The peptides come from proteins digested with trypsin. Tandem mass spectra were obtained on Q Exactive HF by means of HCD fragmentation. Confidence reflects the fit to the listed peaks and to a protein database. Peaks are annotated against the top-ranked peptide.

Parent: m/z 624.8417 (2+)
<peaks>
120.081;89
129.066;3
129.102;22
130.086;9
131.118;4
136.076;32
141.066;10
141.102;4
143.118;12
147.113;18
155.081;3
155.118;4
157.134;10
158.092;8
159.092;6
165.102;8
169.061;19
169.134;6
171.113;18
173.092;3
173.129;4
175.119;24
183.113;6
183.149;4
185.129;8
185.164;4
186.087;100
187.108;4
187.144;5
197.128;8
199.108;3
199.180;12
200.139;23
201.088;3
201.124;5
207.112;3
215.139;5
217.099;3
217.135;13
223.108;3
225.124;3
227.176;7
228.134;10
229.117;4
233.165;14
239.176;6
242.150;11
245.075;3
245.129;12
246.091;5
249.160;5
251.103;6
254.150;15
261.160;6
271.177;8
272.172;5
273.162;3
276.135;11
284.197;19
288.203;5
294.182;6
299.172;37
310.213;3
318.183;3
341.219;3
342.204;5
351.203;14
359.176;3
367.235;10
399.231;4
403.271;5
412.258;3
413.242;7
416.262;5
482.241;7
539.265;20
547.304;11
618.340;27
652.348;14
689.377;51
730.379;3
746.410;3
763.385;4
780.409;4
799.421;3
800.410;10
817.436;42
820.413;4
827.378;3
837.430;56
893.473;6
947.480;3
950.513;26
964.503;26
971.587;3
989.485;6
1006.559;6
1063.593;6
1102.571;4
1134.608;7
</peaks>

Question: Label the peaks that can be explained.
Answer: 120.081 imm. F; 129.102 y1-H2O; 130.086 y1-NH3; 147.113 y1; 158.092 a2; 169.061 b2-NH3; 186.087 b2; 246.091 GMG internal; 271.177 a3; 284.197 LLG internal; 294.182 y2; 299.172 b3; 341.219 NLL internal; 351.203 y3; 359.176 LGMG internal; 412.258 b4; 482.241 y4; 539.265 y5; 652.348 y6; 763.385 y7-NH3; 780.409 y7; 837.430 y8; 950.513 y9; 1063.593 y10; 1102.571 b11

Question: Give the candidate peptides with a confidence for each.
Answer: ANLLGQLGMGFK (secure)